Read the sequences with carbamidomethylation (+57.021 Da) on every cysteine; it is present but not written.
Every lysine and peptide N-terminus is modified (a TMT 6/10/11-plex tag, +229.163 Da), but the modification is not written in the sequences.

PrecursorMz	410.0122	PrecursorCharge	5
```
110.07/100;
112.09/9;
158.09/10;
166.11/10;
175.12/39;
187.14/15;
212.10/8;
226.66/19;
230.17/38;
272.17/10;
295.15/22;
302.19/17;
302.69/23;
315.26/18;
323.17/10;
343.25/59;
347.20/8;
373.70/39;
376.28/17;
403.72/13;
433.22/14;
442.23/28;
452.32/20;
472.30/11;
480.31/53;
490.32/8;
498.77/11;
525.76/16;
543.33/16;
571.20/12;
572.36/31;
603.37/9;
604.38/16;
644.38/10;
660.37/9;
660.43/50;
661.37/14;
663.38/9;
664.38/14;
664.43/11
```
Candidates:
  LHPNDEDIHTANERR [very high, 99%]
Modifications: only the fixed ones | Calculated mass: 2045.0242 Da | Mass error: +0.2 ppm | Protein: Argininosuccinate lyase (Asl, Q91YI0) | Location: 81-95 | Organism: Mus musculus | Observed mass: 2045.025 Da | Residues whose order the peaks leave open: P3-D5, E6-D7, A11-E13
Peak annotations: immonium H (110.07); immonium R-NH3 (112.09); y1-NH3+ (158.09); y2++ (166.11); y1+ (175.12); int. PN (212.10); cleaved tag (230.17); y7+++ (295.15); a1+ (315.26); y5++ (323.17); b1+ (343.25); y6++ (373.70); b5++ (403.72); y7-H2O++ (433.22); y7++ (442.23); a2+ (452.32); b2+ (480.31); y8++ (498.77); b7++ (525.76); int. PNDED (571.20)

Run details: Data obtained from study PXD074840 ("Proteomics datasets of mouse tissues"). Sample origin: Mus musculus. Conditions of this sample: strain: C57BL/6N; sex: male and female mixed in TMT set. Peptides were produced with trypsin as the protease. MS instrument: Orbitrap Exploris 240 | fragmentation: HCD.